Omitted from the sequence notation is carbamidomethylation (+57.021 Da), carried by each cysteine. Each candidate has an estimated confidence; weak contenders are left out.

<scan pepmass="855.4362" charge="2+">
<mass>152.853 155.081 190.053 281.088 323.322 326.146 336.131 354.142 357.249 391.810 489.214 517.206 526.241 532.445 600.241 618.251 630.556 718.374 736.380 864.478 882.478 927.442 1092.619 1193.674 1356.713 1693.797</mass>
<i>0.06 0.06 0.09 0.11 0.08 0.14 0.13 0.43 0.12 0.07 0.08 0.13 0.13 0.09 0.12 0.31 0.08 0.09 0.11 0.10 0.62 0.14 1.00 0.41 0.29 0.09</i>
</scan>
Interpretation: TN(deam)HYTPLPFGHSPLK (highly likely)
Modified residues: deamidation on N2 | Chemical formula: C80H116N20O22 | Precursor error: +0.3 ppm | Explained intensity: 77% | Cleavages seen: 5 of 14 | Precursor neutral mass: 1708.858 Da
Peak identities: [(1092.619, "y10"), (882.478, "y8"), (354.142, "b3"), (1193.674, "y11"), (618.251, "b5"), (1356.713, "y12"), (326.146, "a3"), (336.131, "b3-H2O"), (517.206, "b4"), (526.241, "int(PFGHS)"), (600.241, "b5-H2O"), (357.249, "y3"), (864.478, "y8-H2O")]

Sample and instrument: Species in the dataset: Spodoptera frugiperda and Trichoplusia ni. Sample details: strain: High Five; material: cells; extract: tryptic peptides, high pH reversed-phase prefractionated; method: MaxQuant Andromeda peak list, HCD FTMS. Enzyme used for proteolysis: trypsin. The software merged each recognised isotope cluster into one peak at charge 1.